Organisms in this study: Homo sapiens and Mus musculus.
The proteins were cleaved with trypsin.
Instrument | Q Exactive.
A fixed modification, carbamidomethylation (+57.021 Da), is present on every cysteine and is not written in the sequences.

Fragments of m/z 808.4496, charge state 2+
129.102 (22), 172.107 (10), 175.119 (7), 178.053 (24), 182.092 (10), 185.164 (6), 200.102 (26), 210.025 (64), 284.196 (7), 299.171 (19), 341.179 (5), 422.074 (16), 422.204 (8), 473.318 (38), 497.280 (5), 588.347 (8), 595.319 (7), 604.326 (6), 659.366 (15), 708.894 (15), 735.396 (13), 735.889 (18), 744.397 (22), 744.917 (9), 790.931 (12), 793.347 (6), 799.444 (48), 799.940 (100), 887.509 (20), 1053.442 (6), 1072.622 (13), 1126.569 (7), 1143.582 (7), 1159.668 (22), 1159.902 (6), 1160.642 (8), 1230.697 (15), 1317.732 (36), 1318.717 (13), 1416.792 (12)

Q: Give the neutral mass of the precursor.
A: Take the m/z, subtract 1.00728, multiply what remains by 2, and you get 1614.885 Da.

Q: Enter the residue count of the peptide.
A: Residue count: 15.

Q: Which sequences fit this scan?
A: QAVSASGKWLDGIRK, very high, 99%

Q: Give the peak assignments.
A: y4 (473.318); y5 (588.347); y7 (887.509); y9 (1072.622); y10 (1159.668); y11 (1230.697); y12 (1317.732); y12(2+) (659.366); y13 (1416.792); y13(2+) (708.894); b2 (200.102); b3 (299.171); b11 (1143.582); b14(2+) (735.396); y1-18 (129.102); b2-18 (182.092); a2 (172.107); p-18(2+) (799.444); p-17(2+) (799.940)

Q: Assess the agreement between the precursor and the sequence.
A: The error is +0.3 ppm, given a calculated m/z of 808.4494.